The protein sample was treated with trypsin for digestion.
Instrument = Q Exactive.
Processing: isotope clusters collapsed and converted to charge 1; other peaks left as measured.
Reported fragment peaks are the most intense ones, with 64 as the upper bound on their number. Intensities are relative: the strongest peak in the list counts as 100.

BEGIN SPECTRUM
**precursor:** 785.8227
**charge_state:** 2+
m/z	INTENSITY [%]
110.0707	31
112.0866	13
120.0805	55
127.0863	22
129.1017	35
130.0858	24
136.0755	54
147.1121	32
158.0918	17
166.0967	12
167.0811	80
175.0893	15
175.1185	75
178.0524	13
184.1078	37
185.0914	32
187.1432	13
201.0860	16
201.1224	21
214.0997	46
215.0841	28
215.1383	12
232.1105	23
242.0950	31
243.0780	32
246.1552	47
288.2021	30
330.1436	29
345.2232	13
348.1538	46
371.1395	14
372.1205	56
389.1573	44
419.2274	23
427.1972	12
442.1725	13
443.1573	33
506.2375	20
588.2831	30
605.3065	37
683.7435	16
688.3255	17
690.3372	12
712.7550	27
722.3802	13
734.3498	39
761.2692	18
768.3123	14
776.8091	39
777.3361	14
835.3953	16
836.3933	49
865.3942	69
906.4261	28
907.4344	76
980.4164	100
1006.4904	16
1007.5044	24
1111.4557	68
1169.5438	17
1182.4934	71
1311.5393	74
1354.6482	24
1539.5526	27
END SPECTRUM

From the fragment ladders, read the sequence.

In neutral form, the 2+ precursor at m/z 785.8227 has a mass of 1569.631 Da.

y ions in order from the C-terminus, measured from water plus a proton (19.018):
y1 175.1185: +156.1007 = R
y2 246.1552: +71.0367 = A
y4 506.2375: +260.0823 = perhaps E + M (order unknown)
y5 605.3065: +99.0690 = V
y6 734.3498: +129.0433 = E
y7 865.3942: +131.0444 = M
y8 980.4164: +115.0222 = D
y9 1111.4557: +131.0393 = M
y10 1182.4934: +71.0377 = A
y11 1311.5393: +129.0459 = E
What remains between the final y ion and the whole peptide (MH+)? 259.10 = perhaps C(+57.02) + V, or M + Q (order unknown)

Partial sequence: [259.10 Da]EAMDMEV[260.0823 Da]AR.

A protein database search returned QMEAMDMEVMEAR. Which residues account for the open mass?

259.10 Da is QM, whose residues add up to 259.099.
260.0823 Da is ME, whose residues add up to 260.083.
Calculated mass 1569.630 Da; observed 1569.631 Da.

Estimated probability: 0.99
Fragment ions:
175.1185,y1
246.1552,y2
506.2375,y4
605.3065,y5
734.3498,y6
865.3942,y7
980.4164,y8
1111.4557,y9
1182.4934,y10
1311.5393,y11
158.0918,y1-17
588.2831,y5-17
242.0950,b2-18
243.0780,b2-17
371.1395,b3-18
372.1205,b3-17
442.1725,b4-18
443.1573,b4-17
232.1105,a2
776.8091,p-18^2
201.0860,internal EA
112.0866,imm. R-17